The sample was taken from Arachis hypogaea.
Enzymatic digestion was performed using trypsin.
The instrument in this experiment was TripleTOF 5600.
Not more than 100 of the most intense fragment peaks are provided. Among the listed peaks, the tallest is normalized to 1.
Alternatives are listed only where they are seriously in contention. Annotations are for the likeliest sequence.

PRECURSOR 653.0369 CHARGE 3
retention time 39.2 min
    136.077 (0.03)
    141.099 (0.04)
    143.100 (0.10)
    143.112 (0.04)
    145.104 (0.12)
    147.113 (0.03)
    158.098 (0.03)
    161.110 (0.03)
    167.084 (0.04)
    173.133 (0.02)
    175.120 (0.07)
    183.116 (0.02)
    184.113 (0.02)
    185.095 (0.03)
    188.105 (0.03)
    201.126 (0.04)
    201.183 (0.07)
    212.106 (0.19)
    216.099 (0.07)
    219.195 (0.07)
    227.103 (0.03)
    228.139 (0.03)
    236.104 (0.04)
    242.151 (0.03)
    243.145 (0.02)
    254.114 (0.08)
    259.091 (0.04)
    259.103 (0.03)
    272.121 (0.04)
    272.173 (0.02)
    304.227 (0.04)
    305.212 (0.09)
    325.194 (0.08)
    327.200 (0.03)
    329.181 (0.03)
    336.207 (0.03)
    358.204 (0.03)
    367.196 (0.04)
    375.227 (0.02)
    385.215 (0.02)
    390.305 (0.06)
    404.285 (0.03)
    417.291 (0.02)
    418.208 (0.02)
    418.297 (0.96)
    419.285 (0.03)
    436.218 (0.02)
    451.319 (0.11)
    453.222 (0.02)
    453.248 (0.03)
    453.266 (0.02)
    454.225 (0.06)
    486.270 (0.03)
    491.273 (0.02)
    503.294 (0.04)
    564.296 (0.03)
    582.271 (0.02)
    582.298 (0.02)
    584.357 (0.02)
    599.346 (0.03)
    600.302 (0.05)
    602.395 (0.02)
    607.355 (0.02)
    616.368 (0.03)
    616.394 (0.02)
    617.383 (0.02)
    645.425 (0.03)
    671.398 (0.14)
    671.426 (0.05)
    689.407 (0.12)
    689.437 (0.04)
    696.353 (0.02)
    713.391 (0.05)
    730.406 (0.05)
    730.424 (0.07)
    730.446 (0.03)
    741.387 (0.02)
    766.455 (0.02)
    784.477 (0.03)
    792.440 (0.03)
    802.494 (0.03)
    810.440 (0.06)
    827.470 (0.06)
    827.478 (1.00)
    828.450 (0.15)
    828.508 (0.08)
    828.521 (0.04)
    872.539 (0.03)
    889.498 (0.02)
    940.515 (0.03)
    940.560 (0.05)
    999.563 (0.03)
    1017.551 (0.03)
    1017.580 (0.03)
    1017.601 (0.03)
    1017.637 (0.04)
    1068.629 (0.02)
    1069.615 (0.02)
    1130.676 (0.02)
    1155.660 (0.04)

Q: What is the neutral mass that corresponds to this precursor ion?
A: The m/z less the proton mass (1.00728), all multiplied by 3, is 1956.089 Da.

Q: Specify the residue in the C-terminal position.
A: R (arginine).

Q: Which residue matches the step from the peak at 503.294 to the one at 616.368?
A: The two peaks differ by 113.074; this matches leucine or isoleucine (L/I), residue mass 113.084.

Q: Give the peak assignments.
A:
mz,ion
175.120,y1
503.294,y4
616.368,y5
730.424,y6
827.470,y7
940.560,y8
1068.629,y9
1155.660,y10
418.297,b1
689.407,b4
802.494,b5
1017.580,b7
1130.676,b8
358.204,y3-17
486.270,y4-17
243.145,y4-18^2
599.346,y5-17
713.391,y6-17
810.440,y7-17
671.398,b4-18
784.477,b5-18
999.563,b7-18
390.305,a1
329.181,int LSQ
453.248,int QIPN
600.302,int PSSLSQ
305.212,whole tag

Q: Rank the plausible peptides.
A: [iTRAQ8plex]-IPSSLSQIPNLQSLR
P(correct): 0.99

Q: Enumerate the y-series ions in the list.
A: y1, y4, y5, y6, y7, y8, y9 and y10.

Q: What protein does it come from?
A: Leucine-rich repeat-containing N-terminal plant-type domain-containing protein (Ahy_B06g080174, A0A444YHE1), residues 159 to 173; the same sequence is also encoded elsewhere (other genes: 2).

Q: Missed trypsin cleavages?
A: Missed sites: 0.